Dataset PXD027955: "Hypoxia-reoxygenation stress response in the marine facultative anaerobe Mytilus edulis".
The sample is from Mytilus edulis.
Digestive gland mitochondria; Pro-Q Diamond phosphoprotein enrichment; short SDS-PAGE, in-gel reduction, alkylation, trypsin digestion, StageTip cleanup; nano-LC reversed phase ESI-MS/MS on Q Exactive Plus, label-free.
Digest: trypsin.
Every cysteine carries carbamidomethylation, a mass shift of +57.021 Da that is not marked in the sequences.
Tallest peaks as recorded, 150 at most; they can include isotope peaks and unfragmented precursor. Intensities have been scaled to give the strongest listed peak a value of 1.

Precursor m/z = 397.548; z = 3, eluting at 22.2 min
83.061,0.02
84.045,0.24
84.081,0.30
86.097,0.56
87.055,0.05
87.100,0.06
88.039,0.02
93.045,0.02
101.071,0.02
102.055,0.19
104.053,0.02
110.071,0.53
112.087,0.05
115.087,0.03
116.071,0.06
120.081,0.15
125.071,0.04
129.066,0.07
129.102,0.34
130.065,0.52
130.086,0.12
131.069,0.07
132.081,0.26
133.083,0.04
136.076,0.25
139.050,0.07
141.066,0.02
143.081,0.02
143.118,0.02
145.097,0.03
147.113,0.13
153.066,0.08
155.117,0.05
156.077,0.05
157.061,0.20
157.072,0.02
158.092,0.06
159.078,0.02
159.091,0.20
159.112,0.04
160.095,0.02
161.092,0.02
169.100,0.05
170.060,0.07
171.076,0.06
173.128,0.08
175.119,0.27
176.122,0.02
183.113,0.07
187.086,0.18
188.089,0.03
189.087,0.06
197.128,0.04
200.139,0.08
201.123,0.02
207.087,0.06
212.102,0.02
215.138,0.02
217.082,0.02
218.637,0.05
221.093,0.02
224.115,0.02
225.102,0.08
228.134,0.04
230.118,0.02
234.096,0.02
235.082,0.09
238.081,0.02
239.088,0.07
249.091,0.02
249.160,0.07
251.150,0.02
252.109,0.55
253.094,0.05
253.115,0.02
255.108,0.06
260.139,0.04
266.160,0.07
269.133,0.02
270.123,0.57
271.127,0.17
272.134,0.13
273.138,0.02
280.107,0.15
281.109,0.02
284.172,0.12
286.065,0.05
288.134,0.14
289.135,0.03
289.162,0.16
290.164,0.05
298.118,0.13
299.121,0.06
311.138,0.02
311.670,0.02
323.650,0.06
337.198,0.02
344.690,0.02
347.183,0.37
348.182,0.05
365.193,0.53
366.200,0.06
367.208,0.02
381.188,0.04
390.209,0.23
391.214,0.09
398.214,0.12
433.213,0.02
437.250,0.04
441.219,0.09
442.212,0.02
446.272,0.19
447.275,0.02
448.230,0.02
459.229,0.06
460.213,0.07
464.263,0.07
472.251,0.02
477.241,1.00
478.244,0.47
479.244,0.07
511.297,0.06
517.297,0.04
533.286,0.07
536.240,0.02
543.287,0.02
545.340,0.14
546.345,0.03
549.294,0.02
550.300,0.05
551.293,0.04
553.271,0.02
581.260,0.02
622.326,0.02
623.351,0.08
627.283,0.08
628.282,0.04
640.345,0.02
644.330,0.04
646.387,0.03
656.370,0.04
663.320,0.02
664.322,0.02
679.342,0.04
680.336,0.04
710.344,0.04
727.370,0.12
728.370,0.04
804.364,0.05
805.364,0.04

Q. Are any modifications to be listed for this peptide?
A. Negative.

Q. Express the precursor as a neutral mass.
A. The m/z less the proton mass (1.00728), all multiplied by 3, is 1189.622 Da.

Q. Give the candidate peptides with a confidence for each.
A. HNIVSEINHK
Confidence in the match: very strong
Competing matches: none close

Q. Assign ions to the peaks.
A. 86.097 L/I immonium, 252.109 b2, 110.071 H immonium, 365.193 b3, 347.183 b3-18, 129.102 y1-18, 84.081 K-17 immonium, 84.045 E-18 immonium, 102.055 E immonium, 147.113 y1, 130.086 y1-17, 284.172 y2, 727.370 y6, 235.082 b2-17, 266.160 y2-18, 464.263 b4, 533.286 b5-18, 366.200 b3 isotope, 511.297 y4, 87.100 L/I immonium isotope, 348.182 b3-18 isotope, 87.055 N immonium, 551.293 b5, 710.344 y6-17, 680.336 b6, 381.188 y3-17, 728.370 y6 isotope, 640.345 y5, 311.670 y5-18^2, 224.115 a2, 622.326 y5-18, 234.096 b2-18, 337.198 a3

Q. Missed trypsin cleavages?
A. No missed sites.